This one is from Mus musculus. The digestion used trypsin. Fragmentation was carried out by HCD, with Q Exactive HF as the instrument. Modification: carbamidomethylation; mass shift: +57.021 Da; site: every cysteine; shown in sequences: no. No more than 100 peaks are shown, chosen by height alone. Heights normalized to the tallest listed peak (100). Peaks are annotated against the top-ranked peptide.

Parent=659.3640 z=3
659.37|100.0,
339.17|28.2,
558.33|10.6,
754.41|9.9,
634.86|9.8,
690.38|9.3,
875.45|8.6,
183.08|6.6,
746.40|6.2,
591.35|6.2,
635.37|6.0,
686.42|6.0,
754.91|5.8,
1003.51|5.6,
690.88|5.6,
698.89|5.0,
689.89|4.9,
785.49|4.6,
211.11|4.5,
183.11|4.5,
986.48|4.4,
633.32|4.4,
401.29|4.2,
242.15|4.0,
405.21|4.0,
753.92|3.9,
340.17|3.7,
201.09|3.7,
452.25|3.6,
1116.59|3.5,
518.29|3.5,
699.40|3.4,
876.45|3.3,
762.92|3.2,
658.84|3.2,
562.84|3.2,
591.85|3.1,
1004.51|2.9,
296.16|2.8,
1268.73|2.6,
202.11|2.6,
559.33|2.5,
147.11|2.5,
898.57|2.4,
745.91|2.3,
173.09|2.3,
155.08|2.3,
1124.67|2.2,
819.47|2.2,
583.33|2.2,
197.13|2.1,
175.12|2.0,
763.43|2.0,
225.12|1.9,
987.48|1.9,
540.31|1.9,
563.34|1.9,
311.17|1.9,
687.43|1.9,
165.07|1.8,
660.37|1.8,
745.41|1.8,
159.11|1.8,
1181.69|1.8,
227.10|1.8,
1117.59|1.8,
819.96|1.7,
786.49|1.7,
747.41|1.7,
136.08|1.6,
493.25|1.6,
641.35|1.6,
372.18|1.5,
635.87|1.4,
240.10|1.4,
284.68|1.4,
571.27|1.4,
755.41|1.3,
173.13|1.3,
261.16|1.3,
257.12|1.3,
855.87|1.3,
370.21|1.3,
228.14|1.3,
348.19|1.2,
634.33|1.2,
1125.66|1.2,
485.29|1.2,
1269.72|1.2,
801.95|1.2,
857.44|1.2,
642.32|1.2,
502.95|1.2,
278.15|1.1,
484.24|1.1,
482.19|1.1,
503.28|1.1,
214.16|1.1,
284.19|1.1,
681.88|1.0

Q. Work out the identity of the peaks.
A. 147.11 (y1 +K), 558.33 (y6), 686.42 (y7 +K), 785.49 (y8 +V), 898.57 (y9 +L), 1124.67 (y11 +PE), 562.84 (y11^2), 1181.69 (y12 +G), 591.35 (y12^2), 1268.73 (y13 +S), 634.86 (y13^2), 698.89 (y14^2 +Q), 762.92 (y15^2 +Q), 819.47 (y16^2 +L), 211.11 (b2 +[Gln->pyro-Glu]-QV), 339.17 (b3 +Q), 452.25 (b4 +L), 540.31 (y6-H2O), 689.89 (y14-H2O^2), 690.38 (y14-NH3^2), 753.92 (y15-H2O^2), 754.41 (y15-NH3^2), 183.11 (a2), 311.17 (a3), 659.37 (prec^3), 155.08 (int(GP)), 214.16 (int(QL-CO)), 227.10 (int(PE)), 228.14 (int(VQ)), 242.15 (int(QL)), 257.12 (int(QQ)), 340.17 (b3 iso1), 559.33 (y6 iso1), 563.34 (y11^2 iso1), 591.85 (y12^2 iso1), 635.37 (y13^2 iso1), 635.87 (y13^2 iso2), 687.43 (y7 iso1), 690.88 (y14-NH3^2 iso1), 699.40 (y14^2 iso1), 754.91 (y15-NH3^2 iso1), 755.41 (y15-NH3^2 iso2), 763.43 (y15^2 iso1), 786.49 (y8 iso1), 819.96 (y16^2 iso1), 1269.72 (y13 iso1)

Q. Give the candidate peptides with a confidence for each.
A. [Gln->pyro-Glu]-QVQLQQSGPELVKPGASVK (very strong, 99%)